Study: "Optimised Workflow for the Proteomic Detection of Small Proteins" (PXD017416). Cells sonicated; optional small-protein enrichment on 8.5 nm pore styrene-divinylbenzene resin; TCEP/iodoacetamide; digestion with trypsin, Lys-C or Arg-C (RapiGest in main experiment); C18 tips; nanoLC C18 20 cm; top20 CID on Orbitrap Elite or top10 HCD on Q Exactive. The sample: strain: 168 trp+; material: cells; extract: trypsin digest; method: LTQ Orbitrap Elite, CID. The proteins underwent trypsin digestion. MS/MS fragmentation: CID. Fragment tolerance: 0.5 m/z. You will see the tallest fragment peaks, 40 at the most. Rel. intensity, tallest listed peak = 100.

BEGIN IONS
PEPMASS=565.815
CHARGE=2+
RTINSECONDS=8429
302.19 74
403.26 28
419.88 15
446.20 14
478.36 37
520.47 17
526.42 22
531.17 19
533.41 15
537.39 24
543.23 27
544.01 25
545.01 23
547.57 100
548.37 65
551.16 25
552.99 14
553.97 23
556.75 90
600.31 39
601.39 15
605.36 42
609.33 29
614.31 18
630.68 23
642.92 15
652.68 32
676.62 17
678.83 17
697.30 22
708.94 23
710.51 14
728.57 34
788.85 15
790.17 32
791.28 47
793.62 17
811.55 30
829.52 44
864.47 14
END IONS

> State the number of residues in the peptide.
Length: 9 residues.

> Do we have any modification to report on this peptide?
Negative.

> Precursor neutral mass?
In daltons, 1129.615, from (m/z − 1.00728) × 2.

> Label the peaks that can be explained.
556.75 parent-H2O++, 302.19 y2, 791.28 y6, 829.52 b7, 605.36 y5, 728.57 b6, 811.55 b7-H2O, 403.26 y3, 526.42 b4, 710.51 b6-H2O

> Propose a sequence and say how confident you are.
IIIWTTTPW
Estimated probability: 98%

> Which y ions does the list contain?
y2, y3, y5 and y6.

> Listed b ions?
b4, b6 and b7.

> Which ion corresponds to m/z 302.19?
It is y2 at m/z 302.19: the last 2 residues (PW), charge 1+.

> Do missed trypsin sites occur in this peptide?
None.